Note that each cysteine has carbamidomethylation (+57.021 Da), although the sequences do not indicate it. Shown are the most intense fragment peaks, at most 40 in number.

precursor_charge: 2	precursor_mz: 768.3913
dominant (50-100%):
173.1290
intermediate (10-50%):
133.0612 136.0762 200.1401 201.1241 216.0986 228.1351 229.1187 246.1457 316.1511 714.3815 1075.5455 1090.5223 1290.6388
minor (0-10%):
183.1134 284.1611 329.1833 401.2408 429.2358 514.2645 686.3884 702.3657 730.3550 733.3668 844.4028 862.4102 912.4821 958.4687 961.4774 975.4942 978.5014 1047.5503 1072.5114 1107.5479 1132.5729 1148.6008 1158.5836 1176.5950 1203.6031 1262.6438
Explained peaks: y1 133.0612 | Y immonium 136.0762 | a2 173.1290 | b2-H2O 183.1134 | b2 201.1241 | TN internal 216.0986 | y2-H2O 228.1351 | y2-NH3 229.1187 | y2 246.1457 | b3 316.1511 | TNL internal 329.1833 | a4 401.2408 | b4 429.2358 | DIER internal 514.2645 | a6 686.3884 | b12²⁺ 702.3657 | b6 714.3815 | b8 912.4821 | y8-NH3 961.4774 | y8 978.5014 | a9 1047.5503 | b9 1075.5455 | y9-NH3 1090.5223 | y9 1107.5479 | a10 1148.6008 | b10-H2O 1158.5836 | b10 1176.5950 | y10-NH3 1203.6031 | a11 1262.6438 | b11 1290.6388
Interpretation: SLDIERPTYTNLN [99%]
Modifications: none | Monoisotopic mass: 1534.7627 Da | Error: +3.5 ppm | Intensity explained: 88% | Cleavages seen: 10 of 12 | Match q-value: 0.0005 | Termini: one end was not made by the enzyme | Residues the ladder does not order: S1-L2, P7-T8

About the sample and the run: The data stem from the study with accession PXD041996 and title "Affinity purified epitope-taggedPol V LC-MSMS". Species: Arabidopsis thaliana. The sample: strain: T87 cell line; material: cultured cells; genotype: stably expressing 3xFLAG-10xHis-NRPE1 and GFP; extract: anti-FLAG affinity purified Pol V complex; medium: JPL3 medium. Cleavage enzyme: trypsin. How were the spectra acquired? On Q Exactive, using HCD.